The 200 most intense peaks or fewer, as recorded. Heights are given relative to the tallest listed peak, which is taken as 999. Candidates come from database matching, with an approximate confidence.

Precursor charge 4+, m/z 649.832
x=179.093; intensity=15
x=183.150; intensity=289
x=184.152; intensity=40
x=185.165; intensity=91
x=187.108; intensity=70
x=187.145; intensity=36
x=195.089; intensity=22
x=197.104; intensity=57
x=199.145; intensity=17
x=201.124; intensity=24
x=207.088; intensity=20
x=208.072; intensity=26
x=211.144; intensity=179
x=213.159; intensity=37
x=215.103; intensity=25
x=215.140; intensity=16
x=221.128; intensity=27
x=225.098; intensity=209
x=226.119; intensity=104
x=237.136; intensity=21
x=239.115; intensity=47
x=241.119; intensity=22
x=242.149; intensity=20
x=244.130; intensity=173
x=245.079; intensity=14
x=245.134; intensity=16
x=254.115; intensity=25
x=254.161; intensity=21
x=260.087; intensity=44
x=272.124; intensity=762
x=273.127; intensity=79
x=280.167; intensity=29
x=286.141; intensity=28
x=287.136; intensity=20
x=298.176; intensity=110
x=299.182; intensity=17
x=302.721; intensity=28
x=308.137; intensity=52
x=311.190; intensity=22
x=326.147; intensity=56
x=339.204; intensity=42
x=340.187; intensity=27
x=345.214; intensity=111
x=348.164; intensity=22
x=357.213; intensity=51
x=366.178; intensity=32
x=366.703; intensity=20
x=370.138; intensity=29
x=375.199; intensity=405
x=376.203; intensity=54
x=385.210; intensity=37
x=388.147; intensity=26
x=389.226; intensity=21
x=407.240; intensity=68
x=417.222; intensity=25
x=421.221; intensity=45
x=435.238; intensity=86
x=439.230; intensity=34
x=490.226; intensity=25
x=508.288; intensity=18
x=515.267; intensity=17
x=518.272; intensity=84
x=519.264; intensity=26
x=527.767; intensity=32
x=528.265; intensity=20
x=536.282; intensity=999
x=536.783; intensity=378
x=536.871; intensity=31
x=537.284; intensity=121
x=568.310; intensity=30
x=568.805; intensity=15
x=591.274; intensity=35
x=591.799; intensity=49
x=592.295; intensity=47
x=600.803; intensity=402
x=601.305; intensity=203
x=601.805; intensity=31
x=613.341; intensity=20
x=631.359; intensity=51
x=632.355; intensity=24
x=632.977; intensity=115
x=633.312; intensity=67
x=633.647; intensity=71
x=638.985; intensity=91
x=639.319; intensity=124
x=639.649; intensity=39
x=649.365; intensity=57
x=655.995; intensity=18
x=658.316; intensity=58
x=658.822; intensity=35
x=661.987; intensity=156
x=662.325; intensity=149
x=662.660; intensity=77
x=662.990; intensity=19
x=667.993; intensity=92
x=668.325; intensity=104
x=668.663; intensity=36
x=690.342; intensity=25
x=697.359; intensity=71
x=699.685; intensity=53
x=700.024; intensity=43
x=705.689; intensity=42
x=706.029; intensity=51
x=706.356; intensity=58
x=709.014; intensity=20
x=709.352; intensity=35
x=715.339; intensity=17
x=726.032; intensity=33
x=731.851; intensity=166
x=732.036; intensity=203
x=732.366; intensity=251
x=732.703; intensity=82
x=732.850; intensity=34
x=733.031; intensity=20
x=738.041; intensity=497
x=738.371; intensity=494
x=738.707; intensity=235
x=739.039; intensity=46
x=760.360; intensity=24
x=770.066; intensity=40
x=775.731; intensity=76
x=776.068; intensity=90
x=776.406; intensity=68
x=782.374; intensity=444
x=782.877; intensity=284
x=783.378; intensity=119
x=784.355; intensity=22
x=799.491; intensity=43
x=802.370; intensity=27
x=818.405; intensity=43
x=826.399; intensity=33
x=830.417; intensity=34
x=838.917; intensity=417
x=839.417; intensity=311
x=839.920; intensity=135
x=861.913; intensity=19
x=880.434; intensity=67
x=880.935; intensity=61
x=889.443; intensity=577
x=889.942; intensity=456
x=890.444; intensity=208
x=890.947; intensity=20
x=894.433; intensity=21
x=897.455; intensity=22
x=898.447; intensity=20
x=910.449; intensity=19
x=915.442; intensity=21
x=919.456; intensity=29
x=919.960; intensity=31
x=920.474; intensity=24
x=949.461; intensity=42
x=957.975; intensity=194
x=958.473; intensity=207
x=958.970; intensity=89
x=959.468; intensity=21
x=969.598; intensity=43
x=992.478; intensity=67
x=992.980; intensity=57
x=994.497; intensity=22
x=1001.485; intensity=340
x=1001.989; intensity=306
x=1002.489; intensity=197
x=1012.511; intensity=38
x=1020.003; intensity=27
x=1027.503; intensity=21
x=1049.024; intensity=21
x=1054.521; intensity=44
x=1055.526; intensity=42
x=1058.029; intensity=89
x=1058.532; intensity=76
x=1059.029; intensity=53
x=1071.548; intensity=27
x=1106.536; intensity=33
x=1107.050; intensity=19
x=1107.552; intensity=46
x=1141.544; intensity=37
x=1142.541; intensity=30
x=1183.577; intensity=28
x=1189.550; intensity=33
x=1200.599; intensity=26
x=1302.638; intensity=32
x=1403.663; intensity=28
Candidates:
- GDVLPLSHTITFDEPRQVTDAER (99%)
Cleavages seen: 17 of 22; Species: Caenorhabditis elegans; Residues whose order the peaks leave open: G1-V3, P15-R16, A21-R23
Fragment assignments: y3 at 375.20; y4 at 490.23; y5 at 591.27; y6 at 690.34; y7 at 818.41; y9 at 1071.55; y9²⁺ at 536.28; y10 at 1200.60; y10²⁺ at 600.80; y11²⁺ at 658.32; y12²⁺ at 731.85; y13²⁺ at 782.37; y14²⁺ at 838.92; y15²⁺ at 889.44; y16²⁺ at 957.98; y16³⁺ at 638.99; y17²⁺ at 1001.49; y17³⁺ at 667.99; y18²⁺ at 1058.03; y18³⁺ at 705.69; y19³⁺ at 738.04; y20³⁺ at 775.73; b3 at 272.12; b4 at 385.21; y2-NH3 at 287.14; y9-NH3 at 1054.52; y9-NH3²⁺ at 527.77; y10-NH3 at 1183.58; y10-H2O²⁺ at 591.80; y15-H2O²⁺ at 880.43; y16-NH3²⁺ at 949.46; y17-H2O²⁺ at 992.48; y18-H2O²⁺ at 1049.02; b3-H2O at 254.12; b10-H2O²⁺ at 508.29; a3 at 244.13; a4 at 357.21; internal-LP-CO at 183.15; internal-VL-CO at 185.17; internal-DV-CO at 187.11; internal-TI-CO at 187.15; internal-SH-CO at 197.10; internal-LS at 201.12; internal-SH-H2O at 207.09; internal-LP at 211.14; internal-VL at 213.16; internal-DV at 215.10; internal-TI at 215.14; internal-SH at 225.10; internal-HT at 239.12; internal-DE at 245.08; internal-PR at 254.16; internal-PLS-H2O at 280.17; internal-PLS at 298.18; internal-SHT-H2O at 308.14; internal-SHT at 326.15; internal-PLSH at 435.24; internal-LSHT at 439.23; internal-PLSHTI at 649.37; internal-PRQVTD at 697.36; internal-LP-CO iso1 at 184.15; a3 iso1 at 245.13; b3 iso1 at 273.13; internal-PLS iso1 at 299.18; y3 iso1 at 376.20; y9-NH3²⁺ iso1 at 528.27; y9²⁺ iso1 at 536.78; y9²⁺ iso2 at 537.28; y10-H2O²⁺ iso1 at 592.30; y10²⁺ iso1 at 601.31; y10²⁺ iso2 at 601.81; y16³⁺ iso1 at 639.32; y16³⁺ iso2 at 639.65; y11²⁺ iso1 at 658.82; y17³⁺ iso1 at 668.33; y17³⁺ iso2 at 668.66; y18³⁺ iso1 at 706.03; y19³⁺ iso1 at 738.37; y19³⁺ iso2 at 738.71; y19³⁺ iso3 at 739.04; y20³⁺ iso1 at 776.07; y20³⁺ iso2 at 776.41; y13²⁺ iso1 at 782.88; y13²⁺ iso2 at 783.38; y14²⁺ iso1 at 839.42; y14²⁺ iso2 at 839.92; y15-H2O²⁺ iso1 at 880.94; y15²⁺ iso1 at 889.94; y15²⁺ iso2 at 890.44; y15²⁺ iso3 at 890.95; y16²⁺ iso1 at 958.47; y16²⁺ iso2 at 958.97; y16²⁺ iso3 at 959.47; y17-H2O²⁺ iso1 at 992.98; y17²⁺ iso1 at 1001.99; y17²⁺ iso2 at 1002.49; y9-NH3 iso1 at 1055.53; y18²⁺ iso1 at 1058.53; y18²⁺ iso2 at 1059.03

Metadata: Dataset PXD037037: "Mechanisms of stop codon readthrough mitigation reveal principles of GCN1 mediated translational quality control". The study's record names Caenorhabditis elegans and Homo sapiens. Proteolysis was carried out with trypsin. MS/MS on Q Exactive HF, fragmentation by HCD.